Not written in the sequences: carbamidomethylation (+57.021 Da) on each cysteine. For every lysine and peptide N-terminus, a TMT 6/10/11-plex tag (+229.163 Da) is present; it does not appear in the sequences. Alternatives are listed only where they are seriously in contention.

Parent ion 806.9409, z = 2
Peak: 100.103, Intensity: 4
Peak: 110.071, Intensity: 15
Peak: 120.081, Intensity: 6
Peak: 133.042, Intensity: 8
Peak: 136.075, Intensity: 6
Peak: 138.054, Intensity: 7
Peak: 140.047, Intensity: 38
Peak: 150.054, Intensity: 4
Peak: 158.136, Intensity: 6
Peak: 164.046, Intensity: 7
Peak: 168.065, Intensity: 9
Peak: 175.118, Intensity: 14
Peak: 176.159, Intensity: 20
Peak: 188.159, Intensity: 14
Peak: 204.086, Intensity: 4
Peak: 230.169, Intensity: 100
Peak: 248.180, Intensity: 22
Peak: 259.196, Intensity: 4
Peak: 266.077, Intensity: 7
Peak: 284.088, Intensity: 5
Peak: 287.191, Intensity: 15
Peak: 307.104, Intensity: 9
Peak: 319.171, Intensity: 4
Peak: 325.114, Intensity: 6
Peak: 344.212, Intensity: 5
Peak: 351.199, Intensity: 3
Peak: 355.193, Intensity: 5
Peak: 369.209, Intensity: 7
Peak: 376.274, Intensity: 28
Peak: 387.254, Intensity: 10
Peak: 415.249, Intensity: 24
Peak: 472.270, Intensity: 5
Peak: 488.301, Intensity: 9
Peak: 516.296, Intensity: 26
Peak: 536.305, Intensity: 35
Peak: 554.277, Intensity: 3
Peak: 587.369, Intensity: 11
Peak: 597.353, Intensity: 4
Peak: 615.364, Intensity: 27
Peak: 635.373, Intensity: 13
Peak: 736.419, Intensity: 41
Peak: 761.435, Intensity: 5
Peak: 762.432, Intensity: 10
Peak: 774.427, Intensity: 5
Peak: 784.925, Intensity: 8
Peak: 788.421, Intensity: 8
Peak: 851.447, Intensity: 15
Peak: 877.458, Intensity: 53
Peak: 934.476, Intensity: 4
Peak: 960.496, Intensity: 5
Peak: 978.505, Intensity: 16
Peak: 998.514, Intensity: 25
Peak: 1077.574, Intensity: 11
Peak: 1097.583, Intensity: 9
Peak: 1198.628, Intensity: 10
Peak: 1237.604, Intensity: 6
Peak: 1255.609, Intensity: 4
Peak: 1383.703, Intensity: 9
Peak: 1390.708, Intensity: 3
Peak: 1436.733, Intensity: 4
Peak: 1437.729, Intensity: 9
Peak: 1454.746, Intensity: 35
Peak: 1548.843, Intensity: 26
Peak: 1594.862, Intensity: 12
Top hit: GQTVFDTVCK
Probability correct: 99%
Molecular formula: C65[13C]8H119N15[15N]2O21S
Theoretical neutral mass: 1611.8696 Da
Share of listed intensity explained: 59%
Backbone bonds with an ion: 9 of 9
From protein: FERM domain-containing protein (NEMVEDRAFT_v1g126053, A7SPH7)
Neutral mass: 1611.867 Da
Stretches of unproven order: none
Peak annotations: y_1 +K at 376.274 | y_2 +C at 536.305 | y_3 +V at 635.373 | y_4 +T at 736.419 | y_5 +D at 851.447 | y_6 +F at 998.514 | y_7 +V at 1097.583 | y_8 +T at 1198.628 | b_1 +G at 287.191 | b_2 +Q at 415.249 | b_3 +T at 516.296 | b_4 +V at 615.364 | b_5 +F at 762.432 | b_6 +D at 877.458 | b_7 +T at 978.505 | b_8 +V at 1077.574 | b_9 +C at 1237.604 | b_4-H2O at 597.353 | b_7-H2O at 960.496 | a_1 at 259.196 | a_2 at 387.254 | a_3 at 488.301 | a_4 at 587.369 | imm. F at 120.081 | imm. C(cam) at 133.042 | tag ion at 230.169

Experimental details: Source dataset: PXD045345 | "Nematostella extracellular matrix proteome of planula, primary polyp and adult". The sample was taken from Nematostella vectensis. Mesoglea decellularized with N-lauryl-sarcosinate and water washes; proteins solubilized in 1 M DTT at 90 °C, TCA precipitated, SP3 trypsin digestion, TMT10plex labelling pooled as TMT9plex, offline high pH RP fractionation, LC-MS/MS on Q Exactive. Recorded for this sample: material: decellularized mesoglea (extracellular matrix). Proteins were cut into peptides with trypsin. MS/MS acquired on Q Exactive.